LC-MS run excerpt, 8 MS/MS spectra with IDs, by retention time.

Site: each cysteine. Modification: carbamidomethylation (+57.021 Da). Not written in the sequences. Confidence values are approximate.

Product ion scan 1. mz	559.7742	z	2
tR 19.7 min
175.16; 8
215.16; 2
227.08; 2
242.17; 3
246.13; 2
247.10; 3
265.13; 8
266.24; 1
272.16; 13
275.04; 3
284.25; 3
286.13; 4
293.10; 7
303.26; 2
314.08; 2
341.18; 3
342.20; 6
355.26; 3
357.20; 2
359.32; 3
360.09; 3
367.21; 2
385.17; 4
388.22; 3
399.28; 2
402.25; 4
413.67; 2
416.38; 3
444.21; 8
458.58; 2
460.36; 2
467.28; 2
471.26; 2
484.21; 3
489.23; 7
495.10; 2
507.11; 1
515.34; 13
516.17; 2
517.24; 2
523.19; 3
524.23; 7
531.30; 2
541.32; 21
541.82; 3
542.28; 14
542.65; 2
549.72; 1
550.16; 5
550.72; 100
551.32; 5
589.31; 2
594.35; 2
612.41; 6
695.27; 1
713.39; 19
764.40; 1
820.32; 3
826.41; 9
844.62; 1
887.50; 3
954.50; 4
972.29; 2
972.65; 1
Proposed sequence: EYITQEAHK, probability 0.99
PTMs: none
Calculated monoisotopic mass: 1117.5404 Da
Identified fragments:
mz,ion
265.13,a2
275.04,b2-H2O
284.25,y2
293.10,b2
355.26,y3
357.20,y6++
388.22,b3-H2O
484.21,y4
489.23,b4-H2O
550.72,parent-H2O++
612.41,y5
713.39,y6
764.40,b6
826.41,y7
954.50,b8-H2O

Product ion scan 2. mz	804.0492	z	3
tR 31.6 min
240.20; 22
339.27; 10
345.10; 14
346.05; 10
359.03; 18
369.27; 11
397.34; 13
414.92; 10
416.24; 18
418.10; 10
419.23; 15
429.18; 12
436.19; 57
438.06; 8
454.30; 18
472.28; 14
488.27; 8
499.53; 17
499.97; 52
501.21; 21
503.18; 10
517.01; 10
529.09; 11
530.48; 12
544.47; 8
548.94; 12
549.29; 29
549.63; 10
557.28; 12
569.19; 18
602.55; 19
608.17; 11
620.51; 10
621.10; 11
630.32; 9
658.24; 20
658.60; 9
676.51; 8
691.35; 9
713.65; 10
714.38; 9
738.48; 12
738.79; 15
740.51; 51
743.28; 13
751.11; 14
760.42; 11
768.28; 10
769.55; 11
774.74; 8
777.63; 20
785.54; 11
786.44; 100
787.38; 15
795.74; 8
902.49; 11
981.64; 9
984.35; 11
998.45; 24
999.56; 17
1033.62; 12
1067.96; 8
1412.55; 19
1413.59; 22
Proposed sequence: GQQSQQQAQQQGDPPPM(ox)TAIQK, probability 0.90
PTMs: oxidation on M17
Calculated monoisotopic mass: 2409.1343 Da
Identified fragments:
mz,ion
499.97,y9++
529.09,b5
621.10,b11++
768.28,b7-NH3
785.54,b7
786.44,y7-H2O
787.38,y7-H2O isotope
984.35,b9
998.45,y9
999.56,y9 isotope
1412.55,b13

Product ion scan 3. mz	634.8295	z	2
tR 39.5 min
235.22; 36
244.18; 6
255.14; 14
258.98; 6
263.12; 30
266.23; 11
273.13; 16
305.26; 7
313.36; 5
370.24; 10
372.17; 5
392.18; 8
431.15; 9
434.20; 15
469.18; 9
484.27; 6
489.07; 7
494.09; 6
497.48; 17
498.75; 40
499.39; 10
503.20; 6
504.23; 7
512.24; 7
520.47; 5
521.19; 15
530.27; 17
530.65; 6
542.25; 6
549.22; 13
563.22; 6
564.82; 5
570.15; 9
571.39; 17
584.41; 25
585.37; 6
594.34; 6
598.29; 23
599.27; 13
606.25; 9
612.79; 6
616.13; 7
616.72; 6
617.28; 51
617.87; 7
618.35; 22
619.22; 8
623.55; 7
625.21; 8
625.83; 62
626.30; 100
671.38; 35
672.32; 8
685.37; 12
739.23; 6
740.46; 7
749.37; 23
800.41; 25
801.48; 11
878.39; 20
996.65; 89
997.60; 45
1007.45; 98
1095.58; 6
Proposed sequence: GSQPVESPAQIR, probability 0.99
PTMs: none
Calculated monoisotopic mass: 1267.6521 Da
Identified fragments:
mz,ion
255.14,b3-H2O
273.13,b3
370.24,b4
469.18,b5
498.75,y9++
584.41,y5
585.37,y5 isotope
598.29,b6
606.25,y11++
626.30,parent-H2O++
671.38,y6
672.32,y6 isotope
685.37,b7
800.41,y7
801.48,y7 isotope
996.65,y9
997.60,y9 isotope

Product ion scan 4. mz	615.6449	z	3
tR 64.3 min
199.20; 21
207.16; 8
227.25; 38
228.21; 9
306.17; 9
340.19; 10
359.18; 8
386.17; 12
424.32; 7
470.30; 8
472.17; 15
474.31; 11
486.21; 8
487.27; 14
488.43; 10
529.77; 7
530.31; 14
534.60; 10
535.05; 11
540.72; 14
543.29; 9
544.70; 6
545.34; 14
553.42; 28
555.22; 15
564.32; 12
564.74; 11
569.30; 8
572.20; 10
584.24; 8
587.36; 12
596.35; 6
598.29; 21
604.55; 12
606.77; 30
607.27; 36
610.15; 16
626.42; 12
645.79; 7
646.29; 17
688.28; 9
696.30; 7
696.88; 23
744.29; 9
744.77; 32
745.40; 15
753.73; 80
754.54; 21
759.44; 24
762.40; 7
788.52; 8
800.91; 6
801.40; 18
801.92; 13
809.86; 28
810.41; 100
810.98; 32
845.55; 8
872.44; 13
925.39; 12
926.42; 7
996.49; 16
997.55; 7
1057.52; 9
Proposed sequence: LLINTYEQTPSHAAMR, probability 0.90
PTMs: none
Calculated monoisotopic mass: 1843.9251 Da
Identified fragments:
mz,ion
199.20,a2
227.25,b2
306.17,y2
340.19,b3
359.18,y3-H2O
424.32,b7++
529.77,b9-H2O++
555.22,b5 or y10-H2O++
564.32,y10++
587.36,b10++
646.29,y11++
696.30,y12++
753.73,y13++
800.91,y14-H2O++
809.86,y14++

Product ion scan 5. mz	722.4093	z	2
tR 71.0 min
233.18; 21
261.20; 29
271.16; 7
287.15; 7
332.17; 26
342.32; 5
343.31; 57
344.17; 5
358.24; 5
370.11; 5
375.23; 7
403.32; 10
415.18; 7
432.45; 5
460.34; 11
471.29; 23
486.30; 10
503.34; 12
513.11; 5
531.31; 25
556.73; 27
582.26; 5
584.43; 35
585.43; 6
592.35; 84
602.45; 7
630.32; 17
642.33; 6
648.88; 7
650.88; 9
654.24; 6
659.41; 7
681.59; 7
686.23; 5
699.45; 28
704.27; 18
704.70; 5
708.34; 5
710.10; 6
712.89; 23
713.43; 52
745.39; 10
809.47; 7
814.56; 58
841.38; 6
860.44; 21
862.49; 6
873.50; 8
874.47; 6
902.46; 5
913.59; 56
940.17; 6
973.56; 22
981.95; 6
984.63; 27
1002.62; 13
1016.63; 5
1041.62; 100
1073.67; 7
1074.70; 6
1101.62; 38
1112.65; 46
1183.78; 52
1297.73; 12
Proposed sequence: FLAAGAVDDLKPVK, probability 0.99
PTMs: none
Calculated monoisotopic mass: 1442.8133 Da
Identified fragments:
mz,ion
233.18,a2
261.20,b2
332.17,b3
343.31,y3
375.23,a4
403.32,b4
460.34,b5
471.29,y4
503.34,a6
531.31,b6
556.73,y11++
584.43,y5
585.43,y5 isotope
592.35,y12++
602.45,a7
630.32,b7
648.88,y13++
681.59,y6-H2O
699.45,y6
713.43,parent-H2O++
745.39,b8
814.56,y7
860.44,b9
913.59,y8
973.56,b10
984.63,y9
1041.62,y10
1073.67,a11
1101.62,b11
1112.65,y11
1183.78,y12
1297.73,b13

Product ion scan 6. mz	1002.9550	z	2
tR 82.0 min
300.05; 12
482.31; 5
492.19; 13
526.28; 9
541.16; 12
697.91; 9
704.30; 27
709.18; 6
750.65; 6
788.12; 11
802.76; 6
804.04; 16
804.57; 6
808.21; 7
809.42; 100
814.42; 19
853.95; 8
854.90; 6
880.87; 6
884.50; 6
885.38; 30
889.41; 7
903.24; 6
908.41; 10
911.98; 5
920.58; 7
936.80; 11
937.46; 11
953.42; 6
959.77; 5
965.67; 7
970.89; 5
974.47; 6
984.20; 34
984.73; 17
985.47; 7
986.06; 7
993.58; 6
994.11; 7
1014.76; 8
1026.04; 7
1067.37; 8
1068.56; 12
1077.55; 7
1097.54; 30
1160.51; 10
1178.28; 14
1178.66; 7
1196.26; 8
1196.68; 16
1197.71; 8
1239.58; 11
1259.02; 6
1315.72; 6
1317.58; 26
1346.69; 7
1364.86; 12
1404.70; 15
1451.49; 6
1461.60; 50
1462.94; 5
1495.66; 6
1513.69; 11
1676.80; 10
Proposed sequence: TSELLGSGYCQPGYYGPR, probability 0.99
PTMs: only the fixed ones
Calculated monoisotopic mass: 2003.9047 Da
Identified fragments:
mz,ion
300.05,b3-H2O
492.19,y4
526.28,b5-H2O
788.12,y14++
809.42,y7
908.41,b9
920.58,y8-NH3
937.46,y8
994.11,parent-H2O++
1068.56,b10
1097.54,y9
1178.66,b11-H2O
1196.68,b11
1197.71,b11 isotope
1317.58,y11
1404.70,y12
1461.60,y13
1495.66,b14-H2O
1513.69,b14
1676.80,b15

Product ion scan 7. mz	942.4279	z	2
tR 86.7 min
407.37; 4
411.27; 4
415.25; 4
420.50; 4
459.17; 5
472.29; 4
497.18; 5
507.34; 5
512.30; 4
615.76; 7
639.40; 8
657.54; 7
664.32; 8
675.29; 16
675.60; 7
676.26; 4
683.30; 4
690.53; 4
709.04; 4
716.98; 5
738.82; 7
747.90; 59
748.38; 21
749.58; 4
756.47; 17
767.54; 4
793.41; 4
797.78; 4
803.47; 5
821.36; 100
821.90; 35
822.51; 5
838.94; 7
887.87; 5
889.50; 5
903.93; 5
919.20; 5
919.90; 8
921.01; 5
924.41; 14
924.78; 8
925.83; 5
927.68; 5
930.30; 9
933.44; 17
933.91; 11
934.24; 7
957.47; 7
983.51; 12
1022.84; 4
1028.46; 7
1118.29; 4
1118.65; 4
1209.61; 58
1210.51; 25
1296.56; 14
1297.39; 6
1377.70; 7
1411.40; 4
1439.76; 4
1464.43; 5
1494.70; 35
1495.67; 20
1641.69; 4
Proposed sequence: LEFPTSPESEMESSVSK, probability 0.99
PTMs: none
Calculated monoisotopic mass: 1882.8506 Da
Identified fragments:
mz,ion
507.34,y5
675.29,b6
747.90,y14++
767.54,y7
821.36,y15++
933.44,parent-H2O++
983.51,y9
1209.61,y11
1210.51,y11 isotope
1296.56,y12
1297.39,y12 isotope
1377.70,b12
1494.70,y14
1495.67,y14 isotope
1641.69,y15

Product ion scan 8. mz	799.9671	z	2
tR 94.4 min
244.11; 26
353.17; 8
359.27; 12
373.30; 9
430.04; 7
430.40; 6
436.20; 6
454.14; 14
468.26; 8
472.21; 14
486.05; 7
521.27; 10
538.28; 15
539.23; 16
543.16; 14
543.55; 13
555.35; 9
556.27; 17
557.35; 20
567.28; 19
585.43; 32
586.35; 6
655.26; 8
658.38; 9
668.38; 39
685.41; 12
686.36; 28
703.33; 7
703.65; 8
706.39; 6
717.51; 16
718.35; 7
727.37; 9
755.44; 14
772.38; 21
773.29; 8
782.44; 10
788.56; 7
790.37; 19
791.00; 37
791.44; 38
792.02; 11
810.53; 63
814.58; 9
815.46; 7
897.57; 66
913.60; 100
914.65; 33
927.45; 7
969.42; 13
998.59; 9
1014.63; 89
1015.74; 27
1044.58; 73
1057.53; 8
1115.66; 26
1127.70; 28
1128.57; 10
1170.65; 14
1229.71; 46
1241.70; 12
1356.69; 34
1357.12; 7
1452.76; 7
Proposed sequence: VGSDLITPVGSSIIIK, probability 0.99
PTMs: none
Calculated monoisotopic mass: 1597.9291 Da
Identified fragments:
mz,ion
244.11,b3
359.27,b4
373.30,y3
472.21,b5
555.35,y5-H2O or y11-H2O++
557.35,a6
567.28,b6-H2O
585.43,b6
586.35,b6 isotope
658.38,a7
668.38,b7-H2O
686.36,b7
717.51,y7
718.35,y7 isotope
755.44,a8
791.44,parent-H2O++
913.60,y9
914.65,y9 isotope
998.59,a11
1014.63,y10
1015.74,y10 isotope
1127.70,y11
1128.57,y11 isotope
1452.76,b15

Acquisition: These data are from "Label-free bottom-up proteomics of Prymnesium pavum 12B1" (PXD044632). Sample organism: Prymnesium parvum. Recorded for this sample: strain: 12B1; material: lyophilized cell pellet; extract: tryptic peptides (urea/SDS lysate). Protease used: trypsin. Fragmentation: CID; instrument: Orbitrap Fusion. Fragment tolerance: 0.5 m/z.